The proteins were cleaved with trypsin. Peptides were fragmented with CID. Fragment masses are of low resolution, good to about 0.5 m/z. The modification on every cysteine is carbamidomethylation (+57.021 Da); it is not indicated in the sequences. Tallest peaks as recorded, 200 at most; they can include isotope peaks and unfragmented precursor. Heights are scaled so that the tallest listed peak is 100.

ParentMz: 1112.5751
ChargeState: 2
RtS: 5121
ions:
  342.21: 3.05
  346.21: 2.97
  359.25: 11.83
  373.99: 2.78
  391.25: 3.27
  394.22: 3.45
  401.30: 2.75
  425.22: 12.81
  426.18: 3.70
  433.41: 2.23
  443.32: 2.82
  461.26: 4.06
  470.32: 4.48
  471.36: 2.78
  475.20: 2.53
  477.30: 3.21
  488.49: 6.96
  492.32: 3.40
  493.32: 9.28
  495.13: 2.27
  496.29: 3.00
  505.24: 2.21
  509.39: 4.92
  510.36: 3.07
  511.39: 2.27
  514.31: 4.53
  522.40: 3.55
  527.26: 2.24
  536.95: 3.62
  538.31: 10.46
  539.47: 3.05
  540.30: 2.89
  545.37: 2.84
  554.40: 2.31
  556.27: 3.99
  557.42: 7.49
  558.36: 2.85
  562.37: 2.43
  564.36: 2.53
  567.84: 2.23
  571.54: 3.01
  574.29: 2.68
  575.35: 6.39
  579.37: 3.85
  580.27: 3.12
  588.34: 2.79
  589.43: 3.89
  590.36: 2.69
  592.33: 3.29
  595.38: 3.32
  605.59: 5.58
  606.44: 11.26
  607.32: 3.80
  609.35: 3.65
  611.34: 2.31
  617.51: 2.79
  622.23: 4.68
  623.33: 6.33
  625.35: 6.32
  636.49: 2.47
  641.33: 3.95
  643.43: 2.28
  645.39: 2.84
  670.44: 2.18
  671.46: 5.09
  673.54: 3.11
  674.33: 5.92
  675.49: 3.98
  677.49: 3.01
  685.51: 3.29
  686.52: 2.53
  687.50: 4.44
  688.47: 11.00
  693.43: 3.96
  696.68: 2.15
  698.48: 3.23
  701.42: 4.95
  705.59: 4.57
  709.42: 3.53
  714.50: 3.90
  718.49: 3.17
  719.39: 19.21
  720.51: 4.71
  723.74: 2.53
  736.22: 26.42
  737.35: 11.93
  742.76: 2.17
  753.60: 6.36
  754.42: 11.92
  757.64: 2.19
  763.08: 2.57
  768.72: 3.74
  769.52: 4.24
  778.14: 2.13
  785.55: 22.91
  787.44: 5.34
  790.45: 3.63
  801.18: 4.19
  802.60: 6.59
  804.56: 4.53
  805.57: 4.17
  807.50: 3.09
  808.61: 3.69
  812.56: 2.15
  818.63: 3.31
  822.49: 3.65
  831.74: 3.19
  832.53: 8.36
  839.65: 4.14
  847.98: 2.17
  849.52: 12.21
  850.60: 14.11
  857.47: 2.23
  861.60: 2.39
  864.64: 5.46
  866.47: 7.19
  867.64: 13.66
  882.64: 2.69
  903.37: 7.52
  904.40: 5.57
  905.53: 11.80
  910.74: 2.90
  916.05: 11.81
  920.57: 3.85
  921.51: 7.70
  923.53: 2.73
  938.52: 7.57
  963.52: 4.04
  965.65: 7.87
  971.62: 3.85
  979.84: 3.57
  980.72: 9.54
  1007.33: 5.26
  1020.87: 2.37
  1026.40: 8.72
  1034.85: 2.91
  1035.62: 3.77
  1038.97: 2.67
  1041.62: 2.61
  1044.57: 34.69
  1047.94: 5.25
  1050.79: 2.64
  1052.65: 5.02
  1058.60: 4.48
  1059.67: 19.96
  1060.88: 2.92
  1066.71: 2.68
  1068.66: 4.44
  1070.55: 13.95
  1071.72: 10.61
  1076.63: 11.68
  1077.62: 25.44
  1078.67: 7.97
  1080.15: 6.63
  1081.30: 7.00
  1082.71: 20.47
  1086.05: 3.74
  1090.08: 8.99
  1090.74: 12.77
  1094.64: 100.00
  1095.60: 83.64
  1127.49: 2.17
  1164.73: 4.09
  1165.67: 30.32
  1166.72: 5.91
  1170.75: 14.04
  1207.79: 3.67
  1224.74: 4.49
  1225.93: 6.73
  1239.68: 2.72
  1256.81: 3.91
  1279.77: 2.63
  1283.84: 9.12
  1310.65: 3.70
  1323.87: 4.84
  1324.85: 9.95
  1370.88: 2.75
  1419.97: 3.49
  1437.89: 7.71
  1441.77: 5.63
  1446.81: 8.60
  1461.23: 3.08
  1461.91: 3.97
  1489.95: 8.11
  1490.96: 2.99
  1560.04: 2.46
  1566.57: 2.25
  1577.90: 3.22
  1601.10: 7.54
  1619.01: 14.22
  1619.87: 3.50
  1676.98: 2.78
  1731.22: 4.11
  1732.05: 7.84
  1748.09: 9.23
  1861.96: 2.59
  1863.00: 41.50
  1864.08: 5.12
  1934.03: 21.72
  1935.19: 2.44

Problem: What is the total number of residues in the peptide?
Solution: Residues: 18.

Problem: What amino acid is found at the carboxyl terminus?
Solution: Lysine, i.e. K.

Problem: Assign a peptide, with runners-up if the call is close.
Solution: TYEVMYIVR(+10.01)PNIEEDAK(+8.01)K(+8.01)
Probability: 98%

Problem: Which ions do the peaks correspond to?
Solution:
mz,ion
394.22,b3
477.30,y4
493.32,b4
589.43,y5-NH3
606.44,y5
607.32,y5 isotope
718.49,y6-NH3
719.39,y12++
787.44,b6
916.05,y15++
980.72,y16++
1041.62,y9-H2O
1059.67,y9
1165.67,b9
1166.72,b9 isotope
1207.79,y10-H2O
1324.85,y11
1437.89,y12
1489.95,b12
1490.96,b12 isotope
1619.01,b13
1619.87,b13 isotope
1732.05,y14
1748.09,b14
1863.00,b15
1864.08,b15 isotope
1934.03,b16
1935.19,b16 isotope

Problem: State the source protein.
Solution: Small ribosomal subunit protein bS6 (rpsF, A6QE47), residues 3 to 20.